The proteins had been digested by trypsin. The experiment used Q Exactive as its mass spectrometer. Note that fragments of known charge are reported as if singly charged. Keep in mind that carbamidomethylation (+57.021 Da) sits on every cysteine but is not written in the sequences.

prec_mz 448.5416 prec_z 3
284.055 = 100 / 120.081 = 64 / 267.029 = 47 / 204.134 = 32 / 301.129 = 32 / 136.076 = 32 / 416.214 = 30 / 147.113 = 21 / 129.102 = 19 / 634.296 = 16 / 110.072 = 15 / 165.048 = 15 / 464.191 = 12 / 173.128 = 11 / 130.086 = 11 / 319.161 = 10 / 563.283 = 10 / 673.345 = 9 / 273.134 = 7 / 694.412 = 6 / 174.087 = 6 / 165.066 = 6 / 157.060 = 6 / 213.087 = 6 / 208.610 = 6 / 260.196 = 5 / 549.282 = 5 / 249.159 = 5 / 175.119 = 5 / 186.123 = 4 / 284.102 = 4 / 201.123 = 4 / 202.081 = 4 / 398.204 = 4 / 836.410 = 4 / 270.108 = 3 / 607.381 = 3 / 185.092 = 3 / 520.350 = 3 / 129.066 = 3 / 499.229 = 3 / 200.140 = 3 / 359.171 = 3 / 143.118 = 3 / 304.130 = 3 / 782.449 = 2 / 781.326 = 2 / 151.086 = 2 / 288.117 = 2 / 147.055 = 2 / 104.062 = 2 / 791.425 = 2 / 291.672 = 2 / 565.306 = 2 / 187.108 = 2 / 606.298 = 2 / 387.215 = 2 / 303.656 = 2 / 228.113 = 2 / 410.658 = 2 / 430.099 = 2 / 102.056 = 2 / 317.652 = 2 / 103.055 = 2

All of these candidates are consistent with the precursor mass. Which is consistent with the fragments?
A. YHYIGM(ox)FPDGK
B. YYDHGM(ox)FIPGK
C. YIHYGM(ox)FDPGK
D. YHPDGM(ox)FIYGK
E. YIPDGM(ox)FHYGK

A (YHYIGM(ox)FPDGK). How many b and y ions does each candidate match? 11 for A, 2 for B, 8 for C, 4 for D and 2 for E.

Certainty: confident, 99%
Peak labels:
* 120.081 = imm. F
* 204.134 = y2
* 301.129 = b2
* 136.076 = imm. Y
* 416.214 = y4
* 147.113 = y1
* 129.102 = y1-H2O
* 634.296 = b5
* 110.072 = imm. H
* 464.191 = b3
* 130.086 = y1-NH3
* 319.161 = y3
* 563.283 = y5
* 273.134 = a2
* 213.087 = internal-PD
* 208.610 = y4++
* 186.123 = y2-H2O
* 398.204 = y4-H2O
* 270.108 = internal-PDG
* 185.092 = internal-PD-CO
* 781.326 = b6
* 187.108 = y2-NH3
* 317.652 = b5++